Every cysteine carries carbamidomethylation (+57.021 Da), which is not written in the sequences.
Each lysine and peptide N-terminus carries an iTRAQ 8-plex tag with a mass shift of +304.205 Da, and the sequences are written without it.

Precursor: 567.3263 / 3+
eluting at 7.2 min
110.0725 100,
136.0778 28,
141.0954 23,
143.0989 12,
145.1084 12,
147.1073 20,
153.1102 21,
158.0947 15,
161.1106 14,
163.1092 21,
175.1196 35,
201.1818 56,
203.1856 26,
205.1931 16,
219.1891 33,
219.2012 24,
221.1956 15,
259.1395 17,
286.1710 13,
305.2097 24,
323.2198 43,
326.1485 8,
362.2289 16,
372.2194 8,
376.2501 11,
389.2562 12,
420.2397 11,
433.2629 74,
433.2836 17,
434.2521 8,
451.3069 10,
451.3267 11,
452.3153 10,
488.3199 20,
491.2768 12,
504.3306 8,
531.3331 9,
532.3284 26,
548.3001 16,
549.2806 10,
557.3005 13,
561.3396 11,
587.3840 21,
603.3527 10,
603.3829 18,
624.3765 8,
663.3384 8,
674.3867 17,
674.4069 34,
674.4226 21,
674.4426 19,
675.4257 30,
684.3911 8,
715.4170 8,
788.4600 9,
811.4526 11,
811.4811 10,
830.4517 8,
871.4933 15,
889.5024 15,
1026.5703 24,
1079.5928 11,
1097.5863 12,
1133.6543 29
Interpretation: QVAAGGTHSVVLTR [99%]
PTMs: only the fixed ones
Molecular formula: C66[13C]7H126N23[15N]O22
Monoisotopic mass: 1698.9684 Da
Precursor mass error: -6.6 ppm
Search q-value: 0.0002
Residues whose order the peaks leave open: V2-A3, L12-T13
Assignments:
110.0725 100 <imm(H)>,
136.0778 28 <unassigned>,
141.0954 23 <unassigned>,
143.0989 12 <unassigned>,
145.1084 12 <unassigned>,
147.1073 20 <unassigned>,
153.1102 21 <unassigned>,
158.0947 15 <y(1)-NH3>,
161.1106 14 <unassigned>,
163.1092 21 <unassigned>,
175.1196 35 <y(1)>,
201.1818 56 <unassigned>,
203.1856 26 <unassigned>,
205.1931 16 <unassigned>,
219.1891 33 <unassigned>,
219.2012 24 <unassigned>,
221.1956 15 <unassigned>,
259.1395 17 <y(2)-NH3>,
286.1710 13 <unassigned>,
305.2097 24 <unassigned>,
323.2198 43 <unassigned>,
326.1485 8 <int. THS>,
362.2289 16 <unassigned>,
372.2194 8 <y(3)-NH3>,
376.2501 11 <unassigned>,
389.2562 12 <y(3)>,
420.2397 11 <unassigned>,
433.2629 74 <b(1)>,
433.2836 17 <unassigned>,
434.2521 8 <unassigned>,
451.3069 10 <unassigned>,
451.3267 11 <unassigned>,
452.3153 10 <unassigned>,
488.3199 20 <y(4)>,
491.2768 12 <unassigned>,
504.3306 8 <unassigned>,
531.3331 9 <unassigned>,
532.3284 26 <unassigned>,
548.3001 16 <b(9)-H2O²⁺>,
549.2806 10 <unassigned>,
557.3005 13 <b(9)²⁺>,
561.3396 11 <unassigned>,
587.3840 21 <y(5)>,
603.3527 10 <unassigned>,
603.3829 18 <b(3)>,
624.3765 8 <unassigned>,
663.3384 8 <unassigned>,
674.3867 17 <unassigned>,
674.4069 34 <b(4)>,
674.4226 21 <y(6)>,
674.4426 19 <unassigned>,
675.4257 30 <unassigned>,
684.3911 8 <unassigned>,
715.4170 8 <unassigned>,
788.4600 9 <b(6)>,
811.4526 11 <unassigned>,
811.4811 10 <y(7)>,
830.4517 8 <unassigned>,
871.4933 15 <b(7)-H2O>,
889.5024 15 <b(7)>,
1026.5703 24 <b(8)>,
1079.5928 11 <y(11)-H2O>,
1097.5863 12 <y(11)>,
1133.6543 29 <unassigned>

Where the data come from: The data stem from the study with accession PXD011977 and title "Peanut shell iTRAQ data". Sample source (organism): Arachis hypogaea. Recorded for this sample: run type: fraction series; material: shell; extract: high-pH reversed-phase peptide fraction; itraq channels: mixed treatment conditions. Proteins were digested with trypsin. The instrument was TripleTOF 5600.